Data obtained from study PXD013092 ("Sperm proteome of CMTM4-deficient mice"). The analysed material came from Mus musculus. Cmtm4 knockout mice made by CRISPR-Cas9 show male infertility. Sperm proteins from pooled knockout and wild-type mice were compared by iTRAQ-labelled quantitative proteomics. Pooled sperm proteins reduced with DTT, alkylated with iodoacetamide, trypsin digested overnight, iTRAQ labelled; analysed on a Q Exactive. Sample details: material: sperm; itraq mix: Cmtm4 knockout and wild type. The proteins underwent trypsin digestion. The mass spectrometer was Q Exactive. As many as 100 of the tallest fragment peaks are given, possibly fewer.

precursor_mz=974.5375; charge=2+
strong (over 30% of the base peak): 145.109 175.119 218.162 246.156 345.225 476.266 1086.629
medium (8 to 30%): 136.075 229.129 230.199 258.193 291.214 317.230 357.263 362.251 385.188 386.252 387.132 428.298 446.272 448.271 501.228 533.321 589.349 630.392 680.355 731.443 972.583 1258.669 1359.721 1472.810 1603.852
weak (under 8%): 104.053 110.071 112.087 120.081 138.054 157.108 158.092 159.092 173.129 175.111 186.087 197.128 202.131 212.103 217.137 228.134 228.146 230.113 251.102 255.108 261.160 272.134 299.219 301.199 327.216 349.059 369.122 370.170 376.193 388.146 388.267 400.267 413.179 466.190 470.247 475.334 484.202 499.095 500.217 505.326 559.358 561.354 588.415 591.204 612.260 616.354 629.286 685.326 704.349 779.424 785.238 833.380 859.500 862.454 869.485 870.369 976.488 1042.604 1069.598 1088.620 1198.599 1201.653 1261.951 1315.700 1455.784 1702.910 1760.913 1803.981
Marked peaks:
- 175.119: y1
- 446.272: y4
- 559.358: y5
- 630.392: y6
- 731.443: y7
- 859.500: y8
- 972.583: y9
- 1086.629: y10
- 1201.653: y11
- 1258.669: y12
- 1359.721: y13
- 1472.810: y14
- 246.156: b1
- 345.225: b2
- 476.266: b3
- 589.349: b4
- 862.454: b7
- 976.488: b8
- 1603.852: b14
- 1702.910: b15
- 157.108: y1-H2O
- 158.092: y1-NH3
- 228.146: y2-H2O
- 229.129: y2-NH3
- 1069.598: y10-NH3
- 1455.784: y14-NH3
- 327.216: b2-H2O
- 218.162: a1
- 317.230: a2
- 448.271: a3
- 561.354: a4
- 212.103: internal QT-H2O
- 228.134: internal NL
- 230.113: internal QT
- 388.146: internal TGDN
- 104.053: immonium M
- 112.087: immonium R-NH3
- 145.109: whole tag
Rank 1: (+144.10)-TVMITGDNLQTAITVAR
Conf.: 0.99
Modifications: an iTRAQ 4-plex tag on the N-terminus; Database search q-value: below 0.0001; Protein match: Probable cation-transporting ATPase 13A4 (Atp13a4, Q5XF90); Organism: Mus musculus